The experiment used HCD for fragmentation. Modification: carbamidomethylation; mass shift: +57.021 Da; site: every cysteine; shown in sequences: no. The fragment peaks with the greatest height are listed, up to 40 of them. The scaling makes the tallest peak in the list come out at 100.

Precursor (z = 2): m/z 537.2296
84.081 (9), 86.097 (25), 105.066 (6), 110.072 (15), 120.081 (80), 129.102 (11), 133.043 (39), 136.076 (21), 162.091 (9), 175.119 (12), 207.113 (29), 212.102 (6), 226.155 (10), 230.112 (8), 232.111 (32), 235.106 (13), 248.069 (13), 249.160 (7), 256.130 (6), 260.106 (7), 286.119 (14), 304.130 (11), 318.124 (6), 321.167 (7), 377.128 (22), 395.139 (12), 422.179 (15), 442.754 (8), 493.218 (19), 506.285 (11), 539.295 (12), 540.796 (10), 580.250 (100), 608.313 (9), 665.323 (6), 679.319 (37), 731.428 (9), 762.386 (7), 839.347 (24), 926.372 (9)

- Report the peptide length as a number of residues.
  Its length is 9 residues.

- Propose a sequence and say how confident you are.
  1) FSCVSASCR 0.99

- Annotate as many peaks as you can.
  - y1, 175.119
- y3, 422.179
- y4, 493.218
- y5, 580.250
- y6, 679.319
- y7, 839.347
- y8, 926.372
- b2, 235.106
- b3, 395.139
- y2-NH3, 318.124
- b3-H2O, 377.128
- a2, 207.113
- int. CV-CO, 232.111
- int. SC, 248.069
- int. CV, 260.106
- imm. F, 120.081
- imm. C(cam), 133.043
Likely co-fragmented peptide: GGPKPGGGPGLSTPGGHPKPPHR/4 at m/z 536.29, with b3 212.102, y4 506.285, b8 608.313, y6 731.428, b10 762.386